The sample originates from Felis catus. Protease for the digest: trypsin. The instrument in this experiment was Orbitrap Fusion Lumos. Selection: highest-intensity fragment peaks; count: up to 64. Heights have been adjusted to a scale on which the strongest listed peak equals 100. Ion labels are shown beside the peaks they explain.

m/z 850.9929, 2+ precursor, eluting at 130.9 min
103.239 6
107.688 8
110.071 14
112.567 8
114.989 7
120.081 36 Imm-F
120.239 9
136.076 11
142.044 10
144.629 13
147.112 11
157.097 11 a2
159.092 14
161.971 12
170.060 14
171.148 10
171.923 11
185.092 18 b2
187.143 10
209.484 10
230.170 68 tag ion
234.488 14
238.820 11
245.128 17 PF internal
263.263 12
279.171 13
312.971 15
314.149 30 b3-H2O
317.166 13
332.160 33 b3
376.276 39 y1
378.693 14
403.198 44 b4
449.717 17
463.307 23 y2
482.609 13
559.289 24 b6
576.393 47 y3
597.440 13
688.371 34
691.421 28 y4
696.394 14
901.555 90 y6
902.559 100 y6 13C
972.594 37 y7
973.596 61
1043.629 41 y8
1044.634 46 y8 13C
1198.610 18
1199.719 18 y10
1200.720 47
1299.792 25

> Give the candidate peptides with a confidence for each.
SPFAVGVAAPLDLSK[TMT6plex]
Assignment confidence: secure

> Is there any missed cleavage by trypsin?
No missed sites.

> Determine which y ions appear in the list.
y1, y2, y3, y4, y6, y7, y8 and y10.

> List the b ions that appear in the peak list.
b2, b3, b4 and b6.